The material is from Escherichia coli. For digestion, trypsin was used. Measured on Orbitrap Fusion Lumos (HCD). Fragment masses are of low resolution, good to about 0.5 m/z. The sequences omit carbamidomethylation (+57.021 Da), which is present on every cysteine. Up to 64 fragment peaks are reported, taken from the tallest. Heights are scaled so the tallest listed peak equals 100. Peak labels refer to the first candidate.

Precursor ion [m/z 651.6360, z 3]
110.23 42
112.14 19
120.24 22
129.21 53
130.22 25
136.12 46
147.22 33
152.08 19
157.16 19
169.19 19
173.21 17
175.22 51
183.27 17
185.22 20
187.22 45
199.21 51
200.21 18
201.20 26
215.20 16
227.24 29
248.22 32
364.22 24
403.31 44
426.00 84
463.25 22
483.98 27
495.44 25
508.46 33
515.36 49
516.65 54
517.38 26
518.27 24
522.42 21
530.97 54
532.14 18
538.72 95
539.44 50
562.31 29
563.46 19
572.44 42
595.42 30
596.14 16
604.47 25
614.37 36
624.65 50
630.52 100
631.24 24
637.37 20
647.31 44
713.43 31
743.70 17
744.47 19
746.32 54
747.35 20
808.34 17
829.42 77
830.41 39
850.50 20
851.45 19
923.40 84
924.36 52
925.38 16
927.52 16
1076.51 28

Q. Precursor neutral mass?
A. By the relation M = (m/z − 1.00728) × 3, M is 1951.886 Da.

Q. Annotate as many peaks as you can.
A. 630.52 y10++, 923.40 b8, 746.32 y6, 530.97 b9++, 129.21 a1, 924.36 b8 isotope, 175.22 y1, 647.31 y5, 403.31 y3, 110.23 H immonium, 227.24 b2-NH3, 604.47 b10++, 120.24 F immonium, 747.35 y6 isotope, 637.37 b5, 157.16 y1-H2O, 808.34 b7

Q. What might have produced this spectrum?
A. RSFFVGNDHM(ox)VEDVER
Match probability: 99%